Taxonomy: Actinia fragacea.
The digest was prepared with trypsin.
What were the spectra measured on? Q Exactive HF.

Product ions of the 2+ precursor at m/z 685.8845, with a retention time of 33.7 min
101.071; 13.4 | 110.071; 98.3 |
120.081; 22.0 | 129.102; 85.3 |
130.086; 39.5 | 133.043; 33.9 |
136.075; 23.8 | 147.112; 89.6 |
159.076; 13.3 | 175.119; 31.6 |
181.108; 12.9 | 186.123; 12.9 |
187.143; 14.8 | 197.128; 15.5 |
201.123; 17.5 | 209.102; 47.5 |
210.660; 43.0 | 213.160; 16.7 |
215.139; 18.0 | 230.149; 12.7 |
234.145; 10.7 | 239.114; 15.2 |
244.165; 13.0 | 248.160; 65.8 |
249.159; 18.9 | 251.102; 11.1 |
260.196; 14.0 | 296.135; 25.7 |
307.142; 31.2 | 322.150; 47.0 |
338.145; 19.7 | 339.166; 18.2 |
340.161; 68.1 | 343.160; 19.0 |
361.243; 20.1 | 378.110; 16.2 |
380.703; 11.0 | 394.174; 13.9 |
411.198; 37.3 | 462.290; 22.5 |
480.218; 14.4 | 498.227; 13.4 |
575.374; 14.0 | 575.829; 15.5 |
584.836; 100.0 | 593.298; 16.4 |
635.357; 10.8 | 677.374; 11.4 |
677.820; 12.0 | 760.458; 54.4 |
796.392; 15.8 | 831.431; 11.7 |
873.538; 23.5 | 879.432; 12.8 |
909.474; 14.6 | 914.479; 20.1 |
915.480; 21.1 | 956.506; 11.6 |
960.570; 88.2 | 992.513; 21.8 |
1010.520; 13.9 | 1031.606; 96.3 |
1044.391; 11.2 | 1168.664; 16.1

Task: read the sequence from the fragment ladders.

A precursor at m/z 685.8845 with charge 2+ means a neutral mass of 1369.754 Da.

Starting from water plus a proton (19.018), the y series reads from the C-terminus:
y1 147.112: +128.094 = K
y2 248.160: +101.048 = T
y3 361.243: +113.083 = L/I
y4 462.290: +101.047 = T
y5 575.374: +113.084 = L/I
y7 760.458: +185.084 = a gap that fits A + N, or G + Q (order open)
y8 873.538: +113.080 = L/I
y9 960.570: +87.032 = S
y10 1031.606: +71.036 = A
y11 1168.664: +137.058 = H
Step from the final y ion to the whole peptide (MH+): 202.10 = a gap consistent with T + T

b-ion ladder, read starting at the N-terminus, from a single proton (1.007):
b? 340.161: +339.154 = a gap, left open
b? 411.198: +71.037 = A
b? 498.227: +87.029 = S
b? 796.392: +298.165 = a gap, left open
b? 909.474: +113.082 = L/I
b? 1010.520: +101.046 = T
Final b -> MH+ less water: 342.23 = a gap, left open

What the steps support is {202.10}HASL{185.084}LTLTK; they leave the rest open. Any L could be I.

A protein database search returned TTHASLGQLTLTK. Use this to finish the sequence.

202.10 = TT (calculated 202.095)
185.084 = GQ (calculated 185.080)
The whole peptide comes to 1369.757 Da, against 1369.754 measured.

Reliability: 0.99
Peak annotations: 101.071 [imm(Q)]; 110.071 [imm(H)]; 129.102 [y_1-H2O]; 130.086 [y_1-NH3]; 147.112 [y_1]; 159.076 [int(AS)]; 181.108 [int(HA-CO)]; 187.143 [int(LT-CO)]; 197.128 [int(LT-H2O)]; 201.123 [int(SL)]; 209.102 [int(HA)]; 215.139 [int(LT)]; 230.149 [y_2-H2O]; 239.114 [int(TH)]; 248.160 [y_2]; 296.135 [int(HAS)]; 322.150 [b_3-H2O]; 340.161 [b_3]; 361.243 [y_3]; 411.198 [b_4]; 462.290 [y_4]; 480.218 [b_5-H2O]; 498.227 [b_5]; 575.374 [y_5]; 575.829 [y_11-H2O²⁺]; 584.836 [y_11²⁺]; 593.298 [b_6-H2O]; 635.357 [y_12²⁺]; 677.374 [parent-NH3²⁺]; 760.458 [y_7]; 796.392 [b_8]; 873.538 [y_8]; 909.474 [b_9]; 960.570 [y_9]; 992.513 [b_10-H2O]; 1010.520 [b_10]; 1031.606 [y_10]; 1168.664 [y_11]